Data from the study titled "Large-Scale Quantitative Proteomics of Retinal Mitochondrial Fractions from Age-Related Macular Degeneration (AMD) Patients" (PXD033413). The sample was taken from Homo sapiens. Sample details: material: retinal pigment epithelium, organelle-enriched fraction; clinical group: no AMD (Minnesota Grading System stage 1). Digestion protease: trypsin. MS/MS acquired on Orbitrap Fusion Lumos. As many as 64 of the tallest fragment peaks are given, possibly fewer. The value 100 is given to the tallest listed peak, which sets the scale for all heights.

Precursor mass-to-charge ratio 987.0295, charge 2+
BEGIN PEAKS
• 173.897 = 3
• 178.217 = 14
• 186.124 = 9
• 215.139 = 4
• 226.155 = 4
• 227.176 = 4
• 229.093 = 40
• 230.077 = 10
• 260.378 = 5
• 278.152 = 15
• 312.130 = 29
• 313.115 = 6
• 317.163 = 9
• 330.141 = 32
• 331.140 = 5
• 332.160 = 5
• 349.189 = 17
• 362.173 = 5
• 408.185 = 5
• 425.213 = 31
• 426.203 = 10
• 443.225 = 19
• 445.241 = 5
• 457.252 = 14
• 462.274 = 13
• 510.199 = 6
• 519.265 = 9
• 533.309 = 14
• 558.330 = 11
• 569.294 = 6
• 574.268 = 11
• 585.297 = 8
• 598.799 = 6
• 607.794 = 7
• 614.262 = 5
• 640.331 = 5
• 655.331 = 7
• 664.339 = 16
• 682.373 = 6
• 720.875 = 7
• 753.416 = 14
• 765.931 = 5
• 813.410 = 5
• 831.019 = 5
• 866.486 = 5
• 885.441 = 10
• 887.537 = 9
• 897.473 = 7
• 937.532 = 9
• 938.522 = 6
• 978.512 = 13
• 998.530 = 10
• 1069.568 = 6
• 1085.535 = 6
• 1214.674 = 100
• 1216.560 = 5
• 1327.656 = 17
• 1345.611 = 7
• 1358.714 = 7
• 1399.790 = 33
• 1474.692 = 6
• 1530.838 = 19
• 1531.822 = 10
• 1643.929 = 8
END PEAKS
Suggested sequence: NNTLMGKPTEGALIALAMK, confident, 99%
Modifications: none
Theoretical neutral mass: 1972.0486 Da
Mass error: -2.1 ppm
Share of listed intensity explained: 70%
Cleavages seen: 12 of 18
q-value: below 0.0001
Observed mass: 1972.044 Da
Residues the ladder does not order: G6-K7, P8-E10, G11-A12, M18-K19
Peak labels: 186.12 is internal GK; 215.14 is internal TL; 226.16 is internal KP; 227.18 is internal LI; 229.09 is b2; 278.15 is y2; 312.13 is b3-H2O; 313.12 is b3-NH3; 317.16 is internal MGK; 330.14 is b3; 332.16 is y3-NH3; 349.19 is y3; 425.21 is b4-H2O; 426.20 is b4-NH3; 443.23 is b4; 445.24 is y4-NH3; 462.27 is y4; 533.31 is y5; 569.29 is internal PTEGAL; 574.27 is b5; 598.80 is b12-H2O^2+; 607.79 is b12^2+; 614.26 is b6-NH3; 655.33 is b13-H2O^2+; 664.34 is b13^2+; 720.88 is b14^2+; 765.93 is y15^2+; 887.54 is y9; 978.51 is precursor-NH3^2+; 1214.67 is y12; 1327.66 is b13; 1399.79 is y14; 1530.84 is y15; 1643.93 is y16